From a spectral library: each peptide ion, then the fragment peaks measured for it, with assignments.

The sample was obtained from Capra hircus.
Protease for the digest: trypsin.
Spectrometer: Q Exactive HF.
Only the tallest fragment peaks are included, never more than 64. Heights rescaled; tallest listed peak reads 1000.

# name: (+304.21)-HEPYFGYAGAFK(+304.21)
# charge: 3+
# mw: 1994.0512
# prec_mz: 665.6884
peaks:
101.071  35 (int. AG-CO)
102.055  55 (Imm-E)
110.071  297 (Imm-H)
129.066  48 (int. AG)
129.102  48
136.076  1000 (Imm-Y)
139.087  64
141.091  94
141.104  42
143.108  78
145.101  166
147.109  206
149.117  88
153.108  35
155.081  35
159.105  66
163.111  78
165.117  38
175.120  94
189.089  91
191.106  63
193.097  88 (int. GY-CO)
201.182  267
203.184  189
205.190  104
207.640  41
219.192  255
221.092  38 (int. GY)
221.195  136
221.638  253 (b1++)
223.201  120
227.102  34 (int. EP)
227.434  37
233.129  391 (int. PY-CO)
261.123  131 (int. PY)
272.162  90
286.159  407 (b2++)
299.694  49 (y2++)
305.209  162 (cleaved tag)
323.220  52
334.685  590 (b3++)
353.129  39
380.198  61
402.219  421
414.275  207 (a1+)
416.217  328 (b4++)
442.267  538 (b1+)
451.314  451 (y1+)
465.214  60
475.754  124
489.751  90 (b5++)
518.259  231 (b6++)
543.317  141 (a2+)
571.310  789 (b2+)
585.794  80
598.383  217 (y2+)
600.285  39
669.418  74 (y3+)
726.441  182 (y4+)
797.477  101 (y5+)
803.432  59 (a4+)
831.428  122 (b4+)
1017.552  36 (y7+)
1035.515  128 (b6+)
Probability correct: 99%

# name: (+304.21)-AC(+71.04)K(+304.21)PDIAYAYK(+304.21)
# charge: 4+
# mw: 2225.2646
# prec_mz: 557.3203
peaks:
110.071  60
129.102  68
136.076  1000 (Imm-Y)
139.087  68
141.092  99
141.105  22
145.101  82
147.059  48
147.109  152
149.117  87
153.107  127
159.104  51
163.111  34
175.119  30
185.093  24
201.182  145
203.184  191
205.190  119
207.113  116 (int. AY-CO)
213.087  274
213.112  25
219.193  126
221.195  152
223.138  29
223.201  98
235.108  41 (int. AY)
280.167  30
293.193  30
298.177  50
305.208  151 (cleaved tag)
323.223  24
326.172  39
376.246  176 (b1+)
388.281  26
397.211  27
439.285  46
445.269  32
451.314  472 (y1+)
461.296  35
462.291  53
477.297  34
477.800  117
488.242  22
491.295  25
491.797  509 (b3++)
548.368  50
550.293  53 (b2+)
567.320  59
597.336  41
597.836  654 (b5++)
614.376  185 (y2+)
654.378  127 (b6++)
675.902  36
678.384  44
685.414  71 (y3+)
686.427  28
689.896  146 (b7++)
787.519  21
848.475  41 (y4+)
884.553  37
890.463  80
1003.558  24
1048.561  26
1074.594  27
Probability correct: 90%

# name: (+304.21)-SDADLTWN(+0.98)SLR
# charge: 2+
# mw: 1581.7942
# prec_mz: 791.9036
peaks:
110.072  300
112.087  109 (Imm-R-NH3)
127.447  76
130.066  121
141.103  110
143.103  91
145.101  114
147.109  110
158.093  216 (y1-NH3+)
159.090  154 (Imm-W)
163.111  151
171.280  100
171.367  120
173.129  151
175.119  684 (y1+)
201.182  469
202.118  81
203.184  299
205.191  190
219.192  180
223.200  106
227.435  131
302.112  102 (int. WN(+0.98))
323.219  109
374.229  110
375.236  1000 (y3+)
389.141  119
433.269  101
473.237  110 (y4-NH3+)
475.152  96
490.263  130 (y4+)
507.270  284 (b2+)
578.312  88 (b3+)
642.293  87
676.344  119 (y5+)
693.328  442 (b4+)
777.385  219 (y6+)
806.414  182 (b5+)
889.466  129 (b6-H2O+)
890.474  662 (y7+)
1005.525  100
1076.539  511 (y9+)
1191.562  103 (y10+)
1278.593  707 (b9-NH3+)
Probability correct: 99%

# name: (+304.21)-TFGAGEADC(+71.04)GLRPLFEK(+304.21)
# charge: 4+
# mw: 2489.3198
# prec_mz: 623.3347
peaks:
101.071  90 (int. GA-CO)
102.055  565 (Imm-E)
104.016  162
129.066  119 (int. GA)
130.032  163
130.050  84
141.066  173
141.091  144
141.103  64
145.100  101
147.059  285
147.109  270
153.107  121
159.076  200 (int. GE-CO)
159.103  68
170.045  161
183.149  102 (int. PL-CO)
186.087  62 (int. GAG)
187.071  517 (int. GE)
201.182  473
203.184  453
205.097  94 (int. FG)
205.190  115
211.144  72 (int. PL)
219.193  275
221.194  277
223.201  71
258.109  103 (int. AGE)
262.086  71
268.161  106
305.208  134
305.676  124
327.214  69 (int. GLR)
362.225  140
388.245  607
406.256  517 (b1+)
451.314  294 (y1+)
501.262  84 (int. C(+71.04)GLR)
525.329  118 (a2+)
535.315  98 (b2-H2O+)
547.336  121 (y6++)
553.325  249 (b2+)
580.359  145 (y2+)
592.337  117 (b3-H2O+)
610.346  1000 (b3+)
632.389  384 (y8++)
633.374  83
653.390  175 (a4+)
659.401  68
681.383  384 (b4+)
719.410  421 (y9++)
727.425  114 (y3+)
738.404  475 (b5+)
776.924  245 (y10++)
812.443  192 (y11++)
839.453  91 (a6+)
867.447  290 (b6+)
937.562  184 (y5+)
959.559  117
1005.519  74
1053.514  94 (b8+)
1133.613  165
1248.644  115
1319.671  105
Probability correct: 90%